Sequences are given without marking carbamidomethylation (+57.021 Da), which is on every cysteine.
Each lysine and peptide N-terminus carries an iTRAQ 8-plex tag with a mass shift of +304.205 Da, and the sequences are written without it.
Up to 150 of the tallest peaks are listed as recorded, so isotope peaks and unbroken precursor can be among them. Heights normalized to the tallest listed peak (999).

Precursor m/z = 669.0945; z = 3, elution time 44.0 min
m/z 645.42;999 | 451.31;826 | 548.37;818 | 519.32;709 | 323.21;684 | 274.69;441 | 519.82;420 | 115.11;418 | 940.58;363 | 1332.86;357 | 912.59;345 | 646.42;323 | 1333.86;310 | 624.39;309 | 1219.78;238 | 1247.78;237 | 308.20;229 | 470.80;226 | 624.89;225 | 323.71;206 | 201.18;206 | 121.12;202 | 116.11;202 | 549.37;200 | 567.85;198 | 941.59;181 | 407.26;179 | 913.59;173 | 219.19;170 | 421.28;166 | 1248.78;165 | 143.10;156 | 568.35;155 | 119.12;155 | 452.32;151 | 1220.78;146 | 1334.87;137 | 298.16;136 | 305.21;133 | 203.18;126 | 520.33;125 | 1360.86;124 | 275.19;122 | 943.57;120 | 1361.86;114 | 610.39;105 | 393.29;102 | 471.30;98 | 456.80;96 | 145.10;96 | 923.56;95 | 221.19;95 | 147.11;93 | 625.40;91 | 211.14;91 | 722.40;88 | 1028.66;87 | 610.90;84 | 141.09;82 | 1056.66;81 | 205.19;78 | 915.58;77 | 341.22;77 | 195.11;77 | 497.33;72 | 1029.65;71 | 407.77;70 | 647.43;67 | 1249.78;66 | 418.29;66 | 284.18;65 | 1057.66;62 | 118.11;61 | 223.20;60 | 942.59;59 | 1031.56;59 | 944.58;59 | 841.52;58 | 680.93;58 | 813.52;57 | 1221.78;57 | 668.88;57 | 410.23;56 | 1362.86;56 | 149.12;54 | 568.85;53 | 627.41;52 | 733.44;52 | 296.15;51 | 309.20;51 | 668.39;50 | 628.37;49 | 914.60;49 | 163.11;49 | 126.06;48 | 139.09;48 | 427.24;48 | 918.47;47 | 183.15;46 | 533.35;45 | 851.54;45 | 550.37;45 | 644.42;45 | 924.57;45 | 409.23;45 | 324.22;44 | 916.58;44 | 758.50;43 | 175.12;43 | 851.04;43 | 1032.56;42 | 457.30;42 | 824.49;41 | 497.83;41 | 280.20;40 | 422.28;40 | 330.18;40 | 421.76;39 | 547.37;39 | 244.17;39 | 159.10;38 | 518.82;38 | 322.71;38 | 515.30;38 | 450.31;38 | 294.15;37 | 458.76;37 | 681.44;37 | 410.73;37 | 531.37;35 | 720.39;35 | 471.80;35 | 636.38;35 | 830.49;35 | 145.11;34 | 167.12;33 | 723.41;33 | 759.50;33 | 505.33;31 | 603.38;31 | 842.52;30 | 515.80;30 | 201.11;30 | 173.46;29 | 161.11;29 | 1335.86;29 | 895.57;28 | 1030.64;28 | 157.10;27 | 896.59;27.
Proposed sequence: PSRPVVPPLIPPK
Assignment confidence: 98%
Mods: only the fixed ones
Calculated monoisotopic mass: 2004.2709 Da
Error: -4.6 ppm
Share of listed intensity explained: 74%
Peaks accounted for: 115.11 = reporter, 116.11 = reporter, 118.11 = reporter, 119.12 = reporter, 121.12 = reporter, 167.12 = internal-PP-CO, 183.15 = internal-PL-CO, 195.11 = internal-PP, 211.14 = internal-PL, 274.69 = y2++, 275.19 = y2++ isotope, 308.20 = internal-PPL, 309.20 = internal-PPL isotope, 323.21 = y3++, 323.71 = y3++ isotope, 324.22 = y3++ 2nd isotope, 407.26 = internal-VPPL, 421.28 = internal-PPLI, 422.28 = internal-PPLI isotope, 451.31 = y1, 452.32 = y1 isotope, 470.80 = b6++, 471.30 = b6++ isotope, 471.80 = b6++ 2nd isotope, 519.32 = b7++, 519.82 = b7++ isotope, 520.33 = b7++ 2nd isotope, 533.35 = y7++, 548.37 = y2, 549.37 = y2 isotope, 550.37 = y2 2nd isotope, 567.85 = b8++, 568.35 = b8++ isotope, 568.85 = b8++ 2nd isotope, 624.39 = b9++, 624.89 = b9++ isotope, 625.40 = b9++ 2nd isotope, 627.41 = y3-H2O, 628.37 = b3-NH3, 645.42 = y3, 646.42 = y3 isotope, 647.43 = y3 2nd isotope, 680.93 = b10++, 681.44 = b10++ isotope, 758.50 = y4, 759.50 = y4 isotope, 813.52 = a5, 824.49 = b5-NH3, 841.52 = b5, 842.52 = b5 isotope, 912.59 = a6, 913.59 = a6 isotope, 914.60 = a6 2nd isotope, 923.56 = b6-NH3, 924.57 = b6-NH3 isotope, 940.58 = b6, 941.59 = b6 isotope, 942.59 = b6 2nd isotope, 1219.78 = a9, 1220.78 = a9 isotope, 1221.78 = a9 2nd isotope, 1247.78 = b9, 1248.78 = b9 isotope, 1249.78 = b9 2nd isotope, 1332.86 = a10, 1333.86 = a10 isotope, 1334.87 = a10 2nd isotope, 1335.86 = a10 3rd isotope, 1360.86 = b10, 1361.86 = b10 isotope, 1362.86 = b10 2nd isotope

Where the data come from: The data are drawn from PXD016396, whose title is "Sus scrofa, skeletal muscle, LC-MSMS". The sample was obtained from Sus scrofa domesticus. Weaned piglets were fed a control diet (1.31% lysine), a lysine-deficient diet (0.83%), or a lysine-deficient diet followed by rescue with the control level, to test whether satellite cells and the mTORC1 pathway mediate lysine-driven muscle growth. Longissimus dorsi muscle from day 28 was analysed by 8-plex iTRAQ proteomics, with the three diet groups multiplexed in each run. Digestion was done with trypsin. Fragmentation was carried out by HCD, with Orbitrap Fusion as the instrument.